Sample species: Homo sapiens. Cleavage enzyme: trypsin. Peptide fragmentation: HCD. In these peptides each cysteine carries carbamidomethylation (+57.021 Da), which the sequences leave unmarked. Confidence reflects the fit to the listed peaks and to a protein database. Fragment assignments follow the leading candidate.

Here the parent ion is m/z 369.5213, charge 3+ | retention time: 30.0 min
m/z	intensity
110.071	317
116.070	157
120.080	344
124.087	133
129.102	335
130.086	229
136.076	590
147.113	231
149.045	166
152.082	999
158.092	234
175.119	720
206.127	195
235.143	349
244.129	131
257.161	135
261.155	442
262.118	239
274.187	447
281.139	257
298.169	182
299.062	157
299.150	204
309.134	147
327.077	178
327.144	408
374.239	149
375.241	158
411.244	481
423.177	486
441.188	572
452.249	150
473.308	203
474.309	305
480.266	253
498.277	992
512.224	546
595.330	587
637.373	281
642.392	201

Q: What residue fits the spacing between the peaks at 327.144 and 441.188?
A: The observed gap, 114.044, agrees with the residue mass of asparagine (N), 114.043.

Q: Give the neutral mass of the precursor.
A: 1105.542 Da; that is (m/z − 1.00728) times 3.

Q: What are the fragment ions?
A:
mz,ion
175.119,y1 +R
274.187,y2 +V
411.244,y3 +H
206.127,y3^2+
498.277,y4 +S
595.330,y5 +P
298.169,y5^2+
327.144,b2 +[Acetyl]-HF
441.188,b3 +N
512.224,b4 +A
158.092,y1-NH3
257.161,y2-NH3
480.266,y4-H2O
309.134,b2-H2O
423.177,b3-H2O
152.082,a1
299.150,a2
262.118,internal FN
110.071,immonium H
120.080,immonium F

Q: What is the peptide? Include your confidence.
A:
#1 [Acetyl]-HFNAPSHVR | 99%

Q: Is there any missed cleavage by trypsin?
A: The peptide contains none.

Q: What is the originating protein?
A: Ribosomal protein uL24-like (RPL26L1, Q9UNX3), residues 18 to 26.